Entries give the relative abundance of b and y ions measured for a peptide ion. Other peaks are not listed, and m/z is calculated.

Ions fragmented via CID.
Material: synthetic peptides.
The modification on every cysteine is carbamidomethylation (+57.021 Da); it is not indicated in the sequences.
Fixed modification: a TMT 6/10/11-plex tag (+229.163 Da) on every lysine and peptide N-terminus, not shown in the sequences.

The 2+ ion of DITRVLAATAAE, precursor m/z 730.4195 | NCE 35
219.10:1 y2+
345.20:10 b1+
391.18:1 y4+
458.28:3 b2+
464.29:8 b6++
499.81:10 b7++
533.26:2 y6+
535.33:14 b8++
559.33:2 b3+
585.86:35 b9++
621.37:100 b10++
656.89:53 b11++
715.43:4 b4+
814.50:2 b5+
901.51:2 y9+
927.58:8 b6+
998.62:5 b7+
1002.56:4 y10+
1069.66:8 b8+
1115.64:12 y11+
1170.70:5 b9+
1241.74:5 b10+
1312.78:1 b11+

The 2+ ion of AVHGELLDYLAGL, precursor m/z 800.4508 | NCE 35
373.24:1 y4+
400.28:2 b2+
418.75:3 b6++
475.29:5 b7++
532.80:56 b8++
536.31:2 y5+
537.33:5 b3+
594.36:2 b4+
600.82:22 y11++
614.33:100 b9++
651.33:2 y6+
670.87:15 b10++
723.40:3 b5+
764.42:2 y7+
836.48:3 b6+
949.57:4 b7+
1064.59:6 b8+
1227.66:2 b9+

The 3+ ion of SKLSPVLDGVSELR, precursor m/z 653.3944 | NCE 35
252.64:1 y4++
288.20:64 y2+
317.20:5 b1+
337.73:17 b2++
394.28:35 b3++
417.25:4 y3+
437.79:99 b4++
486.32:11 b5++
504.28:11 y4+
535.85:76 b6++
542.80:4 y10++
586.32:1 y11++
592.39:73 b7++
603.35:7 y5+
642.86:7 y12++
660.37:100 y6+
674.46:6 b2+
678.42:76 b9++
727.95:60 b10++
771.47:31 b11++
775.39:34 y7+
787.54:8 b3+
821.49:16 y13++
835.99:98 b12++
874.58:25 b4+
888.48:37 y8+
892.53:20 b13++
987.55:7 y9+
1070.70:7 b6+
1084.60:41 y10+
1171.63:10 y11+
1183.78:2 b7+
1284.72:4 y12+

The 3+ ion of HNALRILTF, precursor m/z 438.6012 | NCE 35
166.09:23 y1+
184.12:1 b1++
241.14:13 b2++
267.13:16 y2+
276.66:17 b3++
325.21:2 y5++
333.20:3 b4++
367.23:11 b1+
380.22:2 y3+
381.75:3 y6++
411.25:8 b5++
417.27:5 y7++
467.79:7 b6++
481.27:3 b2+
493.30:1 y4+
524.33:78 b7++
552.31:11 b3+
574.86:100 b8++
649.40:5 y5+
762.49:10 y6+
833.52:1 y7+

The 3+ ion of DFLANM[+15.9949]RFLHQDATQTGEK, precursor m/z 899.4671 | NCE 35
376.28:15 y1+
663.39:15 y4+
672.34:8 y10++
745.89:8 b10++
809.92:8 b11++
867.44:100 b12++
880.47:8 y13++
963.53:46 y7+
1017.51:8 b15++
1161.06:15 b18++
1176.60:23 y18++

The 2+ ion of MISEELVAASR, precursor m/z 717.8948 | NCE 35
262.15:3 y2+
333.19:25 y3+
361.21:55 b1+
404.23:10 y4+
474.29:37 b2+
503.29:10 y5+
537.79:3 y10++
561.33:15 b3+
616.38:49 y6+
690.37:33 b4+
745.42:35 y7+
819.41:77 b5+
874.46:20 y8+
932.50:75 b6+
961.49:100 y9+
1031.56:54 b7+
1074.58:94 y10+
1102.60:37 b8+
1173.64:22 b9+
1260.67:14 b10+

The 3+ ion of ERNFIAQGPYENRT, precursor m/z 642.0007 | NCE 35
258.16:4 b2++
276.17:2 y2+
315.18:7 b3++
341.66:1 y5++
359.21:6 b1+
388.72:10 b4++
390.21:40 y3+
418.70:5 y7++
445.26:12 b5++
480.78:15 b6++
482.73:8 y8++
515.31:5 b2+
518.25:5 y9++
519.25:24 y4+
544.81:23 b7++
573.32:34 b8++
574.79:14 y10++
621.84:87 b9++
629.36:19 b3+
682.32:6 y5+
703.37:16 b10++
767.90:100 b11++
776.43:7 b4+
779.37:27 y6+
783.39:12 y13++
824.92:9 b12++
836.39:27 y7+
889.51:6 b5+
902.97:3 b13++
960.55:6 b6+
964.45:8 y8+
1035.49:15 y9+
1088.60:5 b7+
1145.63:3 b8+
1295.64:1 y11+

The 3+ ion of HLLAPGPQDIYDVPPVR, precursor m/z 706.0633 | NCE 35
297.20:1 b3++
332.72:2 b4++
367.23:2 b1+
371.24:2 y3+
409.76:1 b6++
468.29:75 y4+
480.31:2 b2+
522.31:5 b8++
567.36:19 y5+
579.83:74 b9++
593.40:14 b3+
636.37:60 b10++
649.84:14 y11++
664.43:76 b4+
678.35:4 y12++
682.39:22 y6+
717.90:13 b11++
726.88:93 y13++
761.49:1 b5+
762.40:12 y14++
775.41:63 b12++
818.51:7 b6+
824.95:100 b13++
845.45:45 y7+
873.47:3 b14++
958.54:7 y8+
971.54:9 b16++
1043.62:1 b8+
1073.56:7 y9+
1158.65:1 b9+
1298.67:1 y11+

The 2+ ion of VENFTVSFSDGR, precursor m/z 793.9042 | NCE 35
232.14:31 y2+
329.24:21 b1+
347.17:3 y3+
434.20:3 y4+
458.28:30 b2+
572.32:22 b3+
581.27:7 y5+
668.30:22 y6+
719.39:27 b4+
767.37:13 y7+
820.44:30 b5+
868.42:19 y8+
919.51:40 b6+
1006.54:21 b7+
1015.48:16 y9+
1129.53:36 y10+
1153.61:7 b8+
1240.64:14 b9+
1258.57:39 y11+
1355.67:100 b10+
1412.69:9 b11+

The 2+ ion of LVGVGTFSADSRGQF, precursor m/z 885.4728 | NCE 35
343.25:19 b1+
442.32:17 b2+
499.34:22 b3+
507.27:1 y4+
594.30:100 y5+
598.41:22 b4+
655.43:8 b5+
709.33:4 y6+
710.39:20 b12++
714.35:1 y14++
738.90:9 b13++
756.48:11 b6+
780.36:4 y7+
802.93:16 b14++
867.40:20 y8+
903.55:7 b7+
990.58:7 b8+
1014.46:9 y9+
1061.62:5 b9+
1115.51:8 y10+
1172.53:33 y11+
1176.65:92 b10+
1263.68:3 b11+
1271.60:7 y12+
1328.62:30 y13+
1427.69:22 y14+

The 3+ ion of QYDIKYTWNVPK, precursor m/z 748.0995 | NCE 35
358.23:8 b1+
376.28:14 y1+
473.33:89 y2+
487.29:2 y6++
521.29:5 b2+
553.83:17 b5++
572.40:11 y3+
635.37:16 b6++
636.32:75 b3+
685.89:20 b7++
686.44:32 y4+
778.93:19 b8++
803.99:100 y9++
835.95:96 b9++
861.50:9 y10++
872.52:17 y5+
885.48:88 b10++
934.01:4 b11++
943.03:24 y11++
973.57:9 y6+
1106.66:2 b5+
1136.63:7 y7+
1269.72:1 b6+
1370.77:1 b7+
1670.89:1 b9+
1769.96:2 b10+

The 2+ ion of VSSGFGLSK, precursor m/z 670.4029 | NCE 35
329.24:33 b1+
376.28:18 y1+
416.27:19 b2+
462.77:3 y7++
463.31:34 y2+
503.30:14 b3+
560.32:18 b4+
576.39:12 y3+
633.41:42 y4+
707.39:23 b5+
764.41:19 b6+
780.48:17 y5+
837.50:32 y6+
877.50:26 b7+
924.54:35 y7+
964.53:16 b8+
1011.57:100 y8+

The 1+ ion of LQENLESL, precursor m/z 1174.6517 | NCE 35
343.25:3 b1+
471.31:11 b2+
600.36:19 b3+
714.40:39 b4+
827.48:44 b5+
832.40:1 y7+
956.53:100 b6+
1043.56:51 b7+

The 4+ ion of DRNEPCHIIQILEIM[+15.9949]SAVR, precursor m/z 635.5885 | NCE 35
274.19:4 y2+
345.22:5 y3+
346.69:5 y6++
372.70:3 b4++
380.18:2 b7+++
417.87:3 b8+++
432.26:11 y4+
455.57:6 b9+++
467.75:8 y8++
498.26:68 b10+++
513.63:1 y13+++
524.30:2 y9++
535.95:91 b11+++
566.97:1 y14+++
569.77:18 b7++
573.65:35 b12+++
579.29:31 y5+
588.33:9 y10++
615.34:12 b3+
616.66:100 b13+++
626.31:20 b8++
644.87:2 y11++
654.35:4 b14+++
682.85:37 b9++
692.38:28 y6+
703.37:24 b15+++
732.39:9 y18+++
744.38:3 b4+
746.88:45 b10++
756.06:15 b17+++
769.94:2 y13++
789.08:11 b18+++
803.42:41 b11++
821.42:35 y7+
859.96:8 b12++
898.48:1 y15++
924.49:9 b13++
934.50:15 y8+
1047.59:5 y9+
1175.65:2 y10+